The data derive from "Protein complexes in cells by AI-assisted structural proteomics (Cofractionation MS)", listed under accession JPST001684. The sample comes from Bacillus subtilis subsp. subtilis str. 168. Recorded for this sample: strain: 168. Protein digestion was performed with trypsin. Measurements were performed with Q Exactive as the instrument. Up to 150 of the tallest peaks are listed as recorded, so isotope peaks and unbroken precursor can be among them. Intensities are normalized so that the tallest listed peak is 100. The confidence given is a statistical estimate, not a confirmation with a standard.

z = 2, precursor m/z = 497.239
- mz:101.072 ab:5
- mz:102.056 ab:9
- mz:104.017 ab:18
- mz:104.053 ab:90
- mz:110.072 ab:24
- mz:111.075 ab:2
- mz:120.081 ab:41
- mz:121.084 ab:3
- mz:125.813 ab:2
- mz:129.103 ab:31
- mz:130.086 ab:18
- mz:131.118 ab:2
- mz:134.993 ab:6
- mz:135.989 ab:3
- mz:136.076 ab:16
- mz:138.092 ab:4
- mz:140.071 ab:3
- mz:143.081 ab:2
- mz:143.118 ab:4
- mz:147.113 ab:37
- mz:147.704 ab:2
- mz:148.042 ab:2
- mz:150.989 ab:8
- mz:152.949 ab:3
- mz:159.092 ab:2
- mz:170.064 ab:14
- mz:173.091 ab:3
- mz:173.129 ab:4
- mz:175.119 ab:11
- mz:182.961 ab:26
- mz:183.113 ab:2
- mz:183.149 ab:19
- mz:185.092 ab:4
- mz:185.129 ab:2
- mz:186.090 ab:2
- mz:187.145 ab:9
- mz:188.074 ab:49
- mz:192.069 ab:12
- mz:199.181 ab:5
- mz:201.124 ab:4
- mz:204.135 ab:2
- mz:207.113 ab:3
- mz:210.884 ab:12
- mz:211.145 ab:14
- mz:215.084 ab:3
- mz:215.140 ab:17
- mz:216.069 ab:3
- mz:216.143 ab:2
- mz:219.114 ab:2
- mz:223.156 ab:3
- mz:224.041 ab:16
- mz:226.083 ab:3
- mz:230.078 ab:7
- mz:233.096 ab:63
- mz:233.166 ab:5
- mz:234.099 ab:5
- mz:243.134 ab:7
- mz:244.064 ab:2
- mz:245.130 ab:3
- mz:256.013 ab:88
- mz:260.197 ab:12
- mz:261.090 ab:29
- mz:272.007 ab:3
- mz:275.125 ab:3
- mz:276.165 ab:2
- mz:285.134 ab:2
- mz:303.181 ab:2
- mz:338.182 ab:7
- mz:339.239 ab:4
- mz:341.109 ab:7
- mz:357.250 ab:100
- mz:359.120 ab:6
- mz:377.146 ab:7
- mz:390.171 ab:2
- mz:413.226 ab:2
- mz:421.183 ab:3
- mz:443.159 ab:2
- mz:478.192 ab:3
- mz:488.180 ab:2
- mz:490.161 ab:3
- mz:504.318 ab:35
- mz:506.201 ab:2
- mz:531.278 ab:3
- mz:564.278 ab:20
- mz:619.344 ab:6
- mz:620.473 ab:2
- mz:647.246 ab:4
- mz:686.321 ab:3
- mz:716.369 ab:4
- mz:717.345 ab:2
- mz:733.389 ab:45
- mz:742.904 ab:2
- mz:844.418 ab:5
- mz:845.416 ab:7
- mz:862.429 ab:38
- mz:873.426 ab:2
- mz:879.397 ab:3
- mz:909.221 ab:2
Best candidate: MENDFPLK (confident, 99%)
Modified residues: none; Chemical formula: C44H68N10O14S; Theoretical neutral mass: 992.4637 Da; Cleavages seen: 7 of 7; Protein match: Uroporphyrinogen-III synthase (hemD, P21248); Location: 1-8; Taxon: Bacillus subtilis; Measured neutral mass: 992.463 Da
Ions assigned: 147.113 is y(1), 260.197 is y(2), 357.250 is y(3), 504.318 is y(4), 619.344 is y(5), 733.389 is y(6), 862.429 is y(7), 261.090 is b(2), 490.161 is b(4), 129.103 is y(1)-H2O, 130.086 is y(1)-NH3, 339.239 is y(3)-H2O, 716.369 is y(6)-NH3, 844.418 is y(7)-H2O, 233.096 is a(2), 183.149 is int(PL-CO), 211.145 is int(PL), 230.078 is int(ND), 245.130 is int(FP), 341.109 is int(END-H2O), 359.120 is int(END), 377.146 is int(NDF), 102.056 is imm. E, 104.053 is imm. M, 120.081 is imm. F, 121.084 is imm. F+i, 234.099 is a(2)+i